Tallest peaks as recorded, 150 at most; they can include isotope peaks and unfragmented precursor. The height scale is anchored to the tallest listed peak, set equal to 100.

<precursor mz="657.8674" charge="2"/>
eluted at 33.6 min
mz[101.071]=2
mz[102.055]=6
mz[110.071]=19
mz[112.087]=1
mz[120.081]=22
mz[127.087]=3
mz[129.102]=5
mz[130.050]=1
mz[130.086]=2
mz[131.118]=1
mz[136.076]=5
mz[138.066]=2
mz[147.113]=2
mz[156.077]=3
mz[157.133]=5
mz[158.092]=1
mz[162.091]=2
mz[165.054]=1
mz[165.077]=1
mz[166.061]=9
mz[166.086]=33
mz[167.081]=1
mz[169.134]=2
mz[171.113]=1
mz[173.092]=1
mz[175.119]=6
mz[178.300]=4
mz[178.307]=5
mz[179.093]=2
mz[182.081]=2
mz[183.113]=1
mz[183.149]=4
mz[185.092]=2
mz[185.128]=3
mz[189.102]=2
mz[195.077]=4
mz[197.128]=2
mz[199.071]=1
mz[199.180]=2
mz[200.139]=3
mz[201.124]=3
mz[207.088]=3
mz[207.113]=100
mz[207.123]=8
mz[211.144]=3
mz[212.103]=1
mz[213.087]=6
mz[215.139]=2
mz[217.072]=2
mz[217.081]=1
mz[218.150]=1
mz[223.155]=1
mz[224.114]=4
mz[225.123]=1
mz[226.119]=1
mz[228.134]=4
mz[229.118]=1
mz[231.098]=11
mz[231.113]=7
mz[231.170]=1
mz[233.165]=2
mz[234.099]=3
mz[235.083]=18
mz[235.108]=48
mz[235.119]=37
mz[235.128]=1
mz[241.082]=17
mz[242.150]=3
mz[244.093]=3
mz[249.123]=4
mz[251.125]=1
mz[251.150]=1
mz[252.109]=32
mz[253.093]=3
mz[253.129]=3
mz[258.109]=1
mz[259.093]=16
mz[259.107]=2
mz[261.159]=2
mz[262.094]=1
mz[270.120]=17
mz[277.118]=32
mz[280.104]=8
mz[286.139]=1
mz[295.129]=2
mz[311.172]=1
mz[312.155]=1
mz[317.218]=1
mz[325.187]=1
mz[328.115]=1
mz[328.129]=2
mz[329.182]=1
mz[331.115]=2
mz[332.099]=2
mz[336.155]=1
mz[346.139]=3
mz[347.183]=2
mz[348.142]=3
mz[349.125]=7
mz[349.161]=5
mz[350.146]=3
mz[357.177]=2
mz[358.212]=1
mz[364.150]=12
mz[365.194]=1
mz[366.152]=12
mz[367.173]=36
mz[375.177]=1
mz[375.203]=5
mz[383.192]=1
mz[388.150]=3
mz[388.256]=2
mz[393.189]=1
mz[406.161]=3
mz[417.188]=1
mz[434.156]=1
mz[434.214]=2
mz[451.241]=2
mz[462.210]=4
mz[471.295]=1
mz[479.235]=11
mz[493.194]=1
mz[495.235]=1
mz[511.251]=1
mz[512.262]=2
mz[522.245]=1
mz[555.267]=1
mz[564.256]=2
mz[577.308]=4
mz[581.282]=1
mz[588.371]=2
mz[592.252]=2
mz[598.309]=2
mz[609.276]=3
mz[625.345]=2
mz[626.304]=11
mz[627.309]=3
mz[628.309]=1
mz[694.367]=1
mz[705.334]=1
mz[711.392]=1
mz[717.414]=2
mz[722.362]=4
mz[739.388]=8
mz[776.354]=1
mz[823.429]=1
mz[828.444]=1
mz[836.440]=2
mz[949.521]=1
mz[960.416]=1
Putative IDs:
1. LAGDLQESLAVAK (probable, 90%)
Modified residues: none; Error: +0.9 ppm; Bond coverage: 9 of 12; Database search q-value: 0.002; Observed mass: 1313.720 Da; Stretches of unproven order: L1-A2, L5-Q6, S8-L9
Fragment matches:
imm Q: 101.071
imm E: 102.055
y1-H2O: 129.102
y1-NH3: 130.086
y1: 147.113
a2: 157.133
b2: 185.128
y2-H2O: 200.139
y2-NH3: 201.124
y2: 218.150
b3: 242.150
y3: 317.218
a4: 329.182
b4: 357.177
y4: 388.256
y6: 588.371
y7: 717.414
y8-NH3: 828.444

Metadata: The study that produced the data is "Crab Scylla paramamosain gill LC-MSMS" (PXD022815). Organism of origin: Scylla paramamosain. Gill proteins extracted with 8 M urea and sonication, cleaned up, separated by SDS-PAGE in five fractions, in-gel trypsin digestion, fractions pooled; C18 nanoLC with 194 min gradient on Orbitrap Fusion Lumos, DDA HCD; MaxQuant LFQ. Protease: trypsin. Fragmentation was carried out by HCD, with Orbitrap Fusion Lumos as the instrument.